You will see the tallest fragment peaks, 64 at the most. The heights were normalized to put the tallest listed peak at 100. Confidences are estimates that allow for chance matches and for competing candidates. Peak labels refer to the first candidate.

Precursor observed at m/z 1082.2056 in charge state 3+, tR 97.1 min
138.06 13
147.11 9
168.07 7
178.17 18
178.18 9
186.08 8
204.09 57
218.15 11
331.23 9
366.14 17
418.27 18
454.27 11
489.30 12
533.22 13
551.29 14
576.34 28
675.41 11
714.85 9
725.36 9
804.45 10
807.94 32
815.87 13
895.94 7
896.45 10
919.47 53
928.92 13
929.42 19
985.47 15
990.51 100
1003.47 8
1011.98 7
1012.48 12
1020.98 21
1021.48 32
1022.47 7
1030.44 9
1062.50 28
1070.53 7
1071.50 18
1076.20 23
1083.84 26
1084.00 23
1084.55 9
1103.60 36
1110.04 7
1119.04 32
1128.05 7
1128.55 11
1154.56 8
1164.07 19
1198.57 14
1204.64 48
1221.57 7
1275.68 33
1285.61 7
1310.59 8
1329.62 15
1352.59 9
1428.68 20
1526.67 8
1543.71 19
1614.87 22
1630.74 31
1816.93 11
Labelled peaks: 147.11 [y1 +K], 218.15 [y2 +A], 331.23 [y3 +L], 418.27 [y4 +S], 489.30 [y5 +A], 576.34 [y6 +S], 675.41 [y7 +V], 804.45 [y8 +E], 919.47 [y9 +D], 990.51 [y10 +A], 1103.60 [y11 +L], 1204.64 [y12 +T], 1275.68 [y13 +A], 1614.87 [y16 +PQ(+0.98)L], 807.94 [y16^2], 1816.93 [y18 +DS], 551.29 [b5], 725.36 [b7 +SS], 1198.57 [b12], 1329.62 [b13 +M], 1428.68 [b14 +V], 714.85 [b14^2], 1543.71 [b15 +D], 1630.74 [b16 +S], 815.87 [b16^2], 928.92 [b18^2 +PQ(+0.98)], 985.47 [b19^2 +L], 1020.98 [b20^2 +A], 1071.50 [b21^2 +T], 1128.05 [b22^2 +L], 1285.61 [b25^2 +ADE], 1526.67 [b15-17], 1011.98 [b20-18^2], 1012.48 [b20-17^2], 1062.50 [b21-18^2], 1119.04 [b22-18^2], 1154.56 [b23-18^2], 1076.20 [precursor-18^3], 929.42 [b18^2 iso1], 1021.48 [b20^2 iso1], 1128.55 [b22^2 iso1]
Candidate sequences: {"HLSNVSSTGSIDMVDSPQ(+0.98)LATLADEVSASLAK": 0.95}
Precursor mass error: +4.1 ppm | Intensity explained: 73%

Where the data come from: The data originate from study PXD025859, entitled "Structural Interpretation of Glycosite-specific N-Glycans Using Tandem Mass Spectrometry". Sample details: organism: Mus musculus; material: brain; treatment: sialidase. Enzyme: trypsin. The spectra come from Orbitrap Fusion Lumos, and fragmentation was by HCD.